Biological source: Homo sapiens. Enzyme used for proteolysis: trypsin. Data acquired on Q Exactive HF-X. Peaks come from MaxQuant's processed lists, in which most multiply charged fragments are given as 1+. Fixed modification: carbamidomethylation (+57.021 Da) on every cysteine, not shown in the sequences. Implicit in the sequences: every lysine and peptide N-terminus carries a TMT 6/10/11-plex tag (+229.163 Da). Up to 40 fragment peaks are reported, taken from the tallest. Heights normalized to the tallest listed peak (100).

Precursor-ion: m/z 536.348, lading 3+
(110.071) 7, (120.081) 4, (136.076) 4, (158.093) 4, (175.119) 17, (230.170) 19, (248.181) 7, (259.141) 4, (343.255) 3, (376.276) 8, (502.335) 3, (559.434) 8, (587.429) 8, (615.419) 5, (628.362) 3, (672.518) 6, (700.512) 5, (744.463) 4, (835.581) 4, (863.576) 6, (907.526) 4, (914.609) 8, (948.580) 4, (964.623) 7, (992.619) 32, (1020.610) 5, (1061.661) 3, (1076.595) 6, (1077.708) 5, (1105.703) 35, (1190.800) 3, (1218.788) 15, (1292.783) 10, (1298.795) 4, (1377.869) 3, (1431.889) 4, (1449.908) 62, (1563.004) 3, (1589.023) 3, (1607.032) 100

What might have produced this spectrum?
KLYELIITR
Assignment confidence: 99%

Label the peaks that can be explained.
imm. Y 136.076, y1-NH3 158.093, y1 175.119, tag ion 230.170, y2-NH3 259.141, y4 502.335, a1 559.434, b1 587.429, y5 615.419, a2 672.518, b2 700.512, y6 744.463, a3 835.581, b3 863.576, y7 907.526, a4 964.623, b4 992.619, y8 1020.610, a5 1077.708, b5 1105.703, a6 1190.800, b6 1218.788, precursor 1607.032

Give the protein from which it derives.
Calpain-1 catalytic subunit (CAPN1, P07384), residues 654 to 662.

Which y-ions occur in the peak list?
y1, y4, y5, y6, y7 and y8.

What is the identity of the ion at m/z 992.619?
m/z 992.619 represents b4, namely the first 4 residues (KLYE), charge 1+.